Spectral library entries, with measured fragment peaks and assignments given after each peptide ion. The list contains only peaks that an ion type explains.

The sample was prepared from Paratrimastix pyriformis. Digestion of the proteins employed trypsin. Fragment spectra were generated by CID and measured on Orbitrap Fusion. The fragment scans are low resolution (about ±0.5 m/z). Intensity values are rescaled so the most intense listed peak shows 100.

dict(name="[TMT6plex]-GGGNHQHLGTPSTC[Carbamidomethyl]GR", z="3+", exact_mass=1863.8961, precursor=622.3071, data=[(390.99, 41, "b6^2"), (459.52, 100, "b7^2"), (493.10, 4, "y4"), (515.68, 54, "b8^2"), (534.26, 11, "y10-18^2"), (544.13, 62, "b9^2"), (607.67, 10, "y11^2"), (616.70, 88, "prec-18^3"), (652.26, 18, "b5"), (677.30, 54, "y6"), (678.35, 18, "y6+i"), (778.22, 8, "y7"), (780.27, 25, "b6"), (781.35, 15, "b6+i"), (835.40, 83, "y8"), (836.40, 39, "y8+i"), (948.58, 19, "y9")])
How sure: very strong

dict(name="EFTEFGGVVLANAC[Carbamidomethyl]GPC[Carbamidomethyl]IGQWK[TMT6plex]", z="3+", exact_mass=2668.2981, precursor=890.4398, data=[(376.30, 55, "y1"), (377.34, 17, "y1+i"), (559.33, 14, "y7^2"), (562.39, 50, "y2"), (563.37, 16, "y2+i"), (668.76, 34, "b13^2"), (690.46, 14, "y3"), (693.27, 11, "b6-18"), (747.35, 74, "y4"), (760.75, 63, "y11^2"), (852.61, 100, "y13^2"), (867.29, 26, "b8"), (948.42, 19, "b9-18"), (966.44, 34, "b9"), (1079.50, 28, "b10"), (1082.10, 12, "y18^2"), (1147.65, 31, "b21^2"), (1150.68, 32, "b11"), (1151.57, 29, "b11+i"), (1335.67, 31, "b13"), (1336.73, 14, "b13+i")])
How sure: very strong

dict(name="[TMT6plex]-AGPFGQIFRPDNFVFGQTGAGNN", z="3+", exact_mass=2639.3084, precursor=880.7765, data=[(304.08, 6, "y3"), (432.29, 7, "y5"), (533.18, 17, "y6"), (602.36, 40, "b4"), (641.41, 4, "b5-18"), (659.45, 4, "b5"), (708.37, 21, "b11^2"), (718.30, 32, "y8"), (719.39, 6, "y8+i"), (765.39, 14, "b12^2"), (787.46, 7, "b6"), (838.92, 52, "b13^2"), (847.39, 8, "y9-18"), (865.42, 58, "y9"), (866.52, 9, "y9+i"), (871.08, 6, "y16^2"), (888.64, 42, "b14^2"), (961.89, 100, "b15^2"), (964.38, 6, "y10"), (1047.53, 4, "b8"), (1054.75, 81, "b17^2"), (1104.97, 40, "b18^2"), (1133.85, 19, "b19^2"), (1169.38, 78, "b20^2"), (1197.78, 13, "b21^2"), (1437.68, 11, "y14")])
How sure: very strong